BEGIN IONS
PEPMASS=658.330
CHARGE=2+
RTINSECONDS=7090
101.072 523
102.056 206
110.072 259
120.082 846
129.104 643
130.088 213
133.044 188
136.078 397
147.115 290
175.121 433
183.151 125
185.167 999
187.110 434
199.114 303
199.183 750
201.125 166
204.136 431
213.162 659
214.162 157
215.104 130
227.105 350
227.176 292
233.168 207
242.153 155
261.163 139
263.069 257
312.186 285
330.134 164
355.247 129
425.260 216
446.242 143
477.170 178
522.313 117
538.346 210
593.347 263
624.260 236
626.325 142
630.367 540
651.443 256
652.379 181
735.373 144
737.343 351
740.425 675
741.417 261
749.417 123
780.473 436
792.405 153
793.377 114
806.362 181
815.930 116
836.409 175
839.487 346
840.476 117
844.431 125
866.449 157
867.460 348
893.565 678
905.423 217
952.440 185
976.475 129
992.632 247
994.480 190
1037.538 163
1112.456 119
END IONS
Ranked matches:
1) DVDM[Oxidation]VFASFIR (confidence 90%)
Chemical formula: C59H90N14O18S
Monoisotopic mass: 1314.6278 Da
Explained intensity: 17%
Bonds covered: 6 of 10
Protein match: Pyruvate kinase PKM (PKM, P14618)
Species: Homo sapiens
Cleavage: one end was not made by the enzyme
Order not shown by the fragments: D1-V2, V5-F6, S8-I10
Labelled peaks:
mz,ion
120.082,imm. F
187.110,a2
175.121,y1
839.487,y7
593.347,y5
477.170,b4
330.134,b3
626.325,p-CH4SO++
215.104,b2
522.313,y4

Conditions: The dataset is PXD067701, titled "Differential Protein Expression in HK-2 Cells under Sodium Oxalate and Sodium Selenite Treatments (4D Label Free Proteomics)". The material is from Homo sapiens. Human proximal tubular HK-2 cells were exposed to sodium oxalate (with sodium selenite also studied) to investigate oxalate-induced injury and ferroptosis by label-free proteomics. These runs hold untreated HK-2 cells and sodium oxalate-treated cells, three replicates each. The sample: strain: HK-2; material: cells. Digestion was done with trypsin. Fragment spectra were generated by HCD and measured on Q Exactive.